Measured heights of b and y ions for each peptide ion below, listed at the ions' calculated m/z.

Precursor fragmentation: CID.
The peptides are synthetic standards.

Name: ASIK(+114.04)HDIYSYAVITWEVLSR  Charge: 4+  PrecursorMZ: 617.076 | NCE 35
175.119 1 y1
237.655 3 y4^2
262.151 31 y2
302.177 2 y5^2
375.235 40 y3
377.193 3 b9^3
383.696 2 b6^2
395.216 24 y6^2
431.547 1 b10^3
440.238 11 b7^2
445.740 20 y7^2
474.303 68 y4
488.249 5 b12^3
502.282 11 y8^2
514.298 2 b4
521.769 9 b8^2
525.944 16 b13^3
551.816 4 y9^2
559.626 72 b14^3
565.285 4 b9^2
587.335 1 y10^2
603.346 58 y5
621.653 3 b15^3
646.817 10 b10^2
664.667 64 b16^3
668.867 1 y11^2
682.336 33 b11^2
697.690 84 b17^3
712.383 1 y12^2
731.870 76 b12^2
735.384 100 b18^3
764.395 20 b19^3
766.384 2 b6
788.412 81 b13^2
789.425 65 y6
793.914 2 y13^2
798.753 1 y19^3
838.936 81 b14^2
890.473 20 y7
931.975 12 b15^2
996.497 59 b16^2
1003.557 3 y8
1046.031 38 b17^2
1102.625 1 y9

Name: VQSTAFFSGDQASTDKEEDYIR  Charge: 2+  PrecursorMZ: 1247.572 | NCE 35
416.214 2 b4
451.266 58 y3
566.293 21 y4
634.320 5 b6
695.336 17 y5
727.842 7 y12^2
781.388 10 b7
813.866 7 y14^2
824.378 27 y6
857.382 13 y15^2
868.420 4 b8
900.408 3 b17^2
925.441 5 b9
930.916 27 y16^2
952.473 100 y7
964.929 2 b18^2
1004.450 36 y17^2
1022.443 6 b19^2
1040.468 56 b10
1067.500 32 y8
1090.493 20 y19^2
1103.974 3 b20^2
1134.009 58 y20^2
1160.516 7 b21^2
1168.548 28 y9
1198.038 36 y21^2
1255.580 24 y10
1326.617 47 y11
1454.676 65 y12
1542.671 22 b15
1569.703 17 y13
1626.724 47 y14
1670.766 4 b16
1713.756 56 y15
1799.808 10 b17
1860.825 28 y16
1928.851 8 b18

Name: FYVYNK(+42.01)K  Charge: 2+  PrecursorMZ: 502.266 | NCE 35
311.139 47 b2
317.218 1 y2
347.200 2 y5^2
410.207 15 b3
428.732 3 y6^2
431.261 8 y3
573.271 2 b4
594.325 46 y4
693.393 100 y5
856.456 4 y6
857.419 2 b6

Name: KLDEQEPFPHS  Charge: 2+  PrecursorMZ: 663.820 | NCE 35
242.186 3 b2
243.109 7 y2
340.162 39 y3
357.213 9 b3
421.196 2 y7^2
486.256 7 b4
487.230 3 y4
543.230 3 y9^2
584.283 48 y5
599.772 2 y10^2
611.299 89 b10^2
614.314 5 b5
713.325 3 y6
743.357 42 b6
840.410 4 b7
841.384 8 y7
970.427 24 y8
987.478 100 b8
1084.531 13 b9
1085.453 28 y9
1198.537 17 y10

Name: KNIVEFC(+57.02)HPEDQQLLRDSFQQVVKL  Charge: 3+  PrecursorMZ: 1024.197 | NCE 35
356.229 1 b3
359.265 3 y3
455.298 4 b4
458.334 2 y4
584.340 5 b5
586.392 2 y5
627.800 1 b10^2
685.314 5 b11^2
714.451 3 y6
731.409 4 b6
787.457 2 y13^2
851.486 30 y14^2
861.519 5 y7
869.914 2 b14^2
891.439 6 b7
908.999 10 y15^2
926.457 2 b15^2
948.551 12 y8
973.521 2 y16^2
1004.507 7 b16^2
1028.498 5 b8
1062.021 19 b17^2
1063.578 5 y9
1090.577 24 y18^2
1105.537 6 b18^2
1125.551 2 b9
1170.592 27 y19^2
1179.071 23 b19^2
1219.679 2 y10
1243.100 31 b20^2
1244.126 55 y20^2
1254.594 4 b10
1307.129 34 b21^2
1308.647 49 y21^2
1332.763 2 y11
1356.664 71 b22^2
1358.182 38 y22^2
1369.620 21 b11
1406.198 100 b23^2
1414.724 18 y23^2
1471.745 9 y24^2
1497.679 1 b12
1701.965 4 y14

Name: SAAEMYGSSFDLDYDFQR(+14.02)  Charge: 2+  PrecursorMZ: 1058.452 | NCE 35
317.193 2 y2
359.156 3 b4
464.262 16 y3
490.197 9 b5
579.289 26 y4
616.783 2 y9^2
653.260 17 b6
703.815 2 y11^2
710.281 8 b7
732.326 1 y12^2
742.352 42 y5
797.313 12 b8
813.857 11 y13^2
857.379 71 y6
879.377 16 y14^2
884.345 11 b9
943.899 14 y15^2
970.463 41 y7
979.417 19 y16^2
1014.936 4 y17^2
1031.414 18 b10
1085.490 68 y8
1146.441 18 b11
1232.558 62 y9
1259.525 19 b12
1319.590 58 y10
1374.552 20 b13
1406.622 35 y11
1463.644 100 y12
1537.615 9 b14
1626.707 35 y13
1652.642 8 b15
1757.748 7 y14
1799.710 2 b16
1927.769 5 b17

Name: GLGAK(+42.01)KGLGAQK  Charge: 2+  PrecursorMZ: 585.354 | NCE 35
171.113 1 b2
228.134 4 b3
275.171 4 y2
299.171 18 b4
346.208 4 y3
384.242 1 b8^2
403.230 20 y4
436.272 13 y8^2
448.272 1 b10^2
469.277 18 b5
471.790 17 y9^2
500.301 100 y10^2
512.301 3 b11^2
516.314 5 y5
556.843 8 y11^2
573.336 52 y6
597.372 7 b6
654.393 5 b7
701.430 34 y7
767.477 18 b8
824.499 6 b9
871.536 22 y8
895.536 17 b10
942.573 4 y9
999.595 14 y10
1023.595 20 b11

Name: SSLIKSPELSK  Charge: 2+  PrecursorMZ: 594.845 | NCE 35
175.071 3 b2
234.145 9 y2
288.155 26 b3
347.229 19 y3
394.729 6 y7^2
401.239 20 b4
451.271 13 y8^2
476.271 4 y4
478.277 1 b9^2
507.813 33 y9^2
521.793 1 b10^2
529.334 4 b5
551.329 14 y10^2
573.324 29 y5
616.366 12 b6
660.356 100 y6
713.419 3 b7
788.451 100 y7
842.462 16 b8
901.535 33 y8
955.546 13 b9
1014.619 7 y9
1042.578 8 b10

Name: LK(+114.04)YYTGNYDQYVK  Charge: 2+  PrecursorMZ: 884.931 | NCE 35
356.229 16 b2
409.245 5 y3
519.293 31 b3
537.303 11 y4
625.788 1 y10^2
652.330 9 y5
680.812 3 b10^2
682.356 18 b4
762.344 2 b11^2
783.404 16 b5
811.878 2 b12^2
815.393 9 y6
828.389 32 y12^2
840.425 6 b6
929.436 9 y7
954.468 4 b7
986.458 43 y8
1087.505 45 y9
1117.531 6 b8
1232.558 14 b9
1250.569 50 y10
1360.617 7 b10
1413.632 100 y11
1523.680 4 b11
1622.749 9 b12

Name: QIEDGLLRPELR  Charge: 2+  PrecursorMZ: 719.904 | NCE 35
288.203 35 y2
392.245 1 y6^2
448.787 2 y7^2
463.259 4 b8^2
477.298 100 y8^2
486.219 4 b4
514.298 15 y4
534.812 12 y9^2
543.241 1 b5
576.306 1 b10^2
599.333 4 y10^2
632.848 2 b11^2
655.875 7 y11^2
656.325 5 b6
670.399 3 y5
783.484 2 y6
896.568 2 y7
925.510 5 b8
953.589 15 y8
1068.616 1 y9
1151.605 23 b10
1197.659 1 y10
1264.690 6 b11

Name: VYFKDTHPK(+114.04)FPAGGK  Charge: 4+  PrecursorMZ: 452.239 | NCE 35
147.113 2 y1
204.134 2 y2
215.126 27 y5^2
261.156 31 y3
263.139 13 b2
288.661 2 y6^2
305.840 2 y8^3
332.193 21 y4
351.526 1 y9^3
385.209 54 y10^3
410.207 3 b3
410.880 8 b9^3
423.551 26 y11^3
429.246 56 y5
446.222 2 b7^2
458.256 24 y8^2
459.903 14 b10^3
466.249 3 y12^3
492.254 35 b11^3
515.272 66 y13^3
515.933 100 b12^3
526.785 1 y9^2
534.940 4 b13^3
538.302 2 b4
553.947 2 b14^3
569.626 61 y14^3
576.314 10 y6
577.309 8 y10^2
615.817 5 b9^2
634.823 4 y11^2
653.329 34 b5
689.351 26 b10^2
698.870 3 y12^2
773.396 1 b12^2
891.436 3 b7